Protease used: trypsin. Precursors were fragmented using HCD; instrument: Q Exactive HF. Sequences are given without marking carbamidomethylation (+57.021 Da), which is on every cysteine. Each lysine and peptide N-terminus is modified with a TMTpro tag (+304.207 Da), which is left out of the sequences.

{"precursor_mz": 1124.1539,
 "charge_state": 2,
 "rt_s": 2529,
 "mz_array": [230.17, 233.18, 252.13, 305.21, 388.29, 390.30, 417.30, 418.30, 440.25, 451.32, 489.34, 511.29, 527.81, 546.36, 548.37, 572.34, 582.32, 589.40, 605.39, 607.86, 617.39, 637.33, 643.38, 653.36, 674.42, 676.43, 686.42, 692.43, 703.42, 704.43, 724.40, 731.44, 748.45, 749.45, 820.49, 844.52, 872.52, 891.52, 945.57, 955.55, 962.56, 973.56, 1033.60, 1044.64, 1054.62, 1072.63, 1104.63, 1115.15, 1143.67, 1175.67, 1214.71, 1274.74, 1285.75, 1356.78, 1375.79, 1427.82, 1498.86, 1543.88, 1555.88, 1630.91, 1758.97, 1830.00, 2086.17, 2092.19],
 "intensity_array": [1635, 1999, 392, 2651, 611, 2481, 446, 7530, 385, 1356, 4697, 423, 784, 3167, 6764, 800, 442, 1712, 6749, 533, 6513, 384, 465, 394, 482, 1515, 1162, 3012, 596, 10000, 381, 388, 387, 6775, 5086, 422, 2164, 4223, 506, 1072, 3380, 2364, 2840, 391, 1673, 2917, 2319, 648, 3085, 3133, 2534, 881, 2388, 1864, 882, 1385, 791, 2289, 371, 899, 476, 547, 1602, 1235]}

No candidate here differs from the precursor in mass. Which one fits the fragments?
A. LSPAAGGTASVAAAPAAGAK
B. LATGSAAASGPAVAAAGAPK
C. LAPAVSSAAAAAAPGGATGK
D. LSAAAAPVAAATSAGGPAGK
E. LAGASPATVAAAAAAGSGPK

Result: E, LAGASPATVAAAAAAGSGPK. Matched b and y ion counts: 3 for A, 7 for B, 15 for C, 4 for D and 32 for E.

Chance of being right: 99%
Matched peaks: 451.32 (y1), 548.37 (y2), 605.39 (y3), 692.43 (y4), 749.45 (y5), 820.49 (y6), 891.52 (y7), 962.56 (y8), 1033.60 (y9), 1104.63 (y10), 1175.67 (y11), 1274.74 (y12), 1375.79 (y13), 1543.88 (y15), 1630.91 (y16), 1758.97 (y18), 1830.00 (y19), 418.30 (b1), 489.34 (b2), 546.36 (b3), 617.39 (b4), 704.43 (b5), 872.52 (b7), 973.56 (b8), 1072.63 (b9), 1143.67 (b10), 1214.71 (b11), 1285.75 (b12), 1356.78 (b13), 1427.82 (b14), 1498.86 (b15), 1555.88 (b16), 674.42 (y4-H2O), 731.44 (y5-H2O), 686.42 (b5-H2O), 955.55 (b8-H2O), 1054.62 (b9-H2O), 390.30 (a1), 589.40 (a4), 676.43 (a5), 844.52 (a7), 945.57 (a8), 1044.64 (a9), 1115.15 (precursor-H2O²⁺), 440.25 (int. PATVA), 511.29 (int. PATVAA), 305.21 (cleaved tag)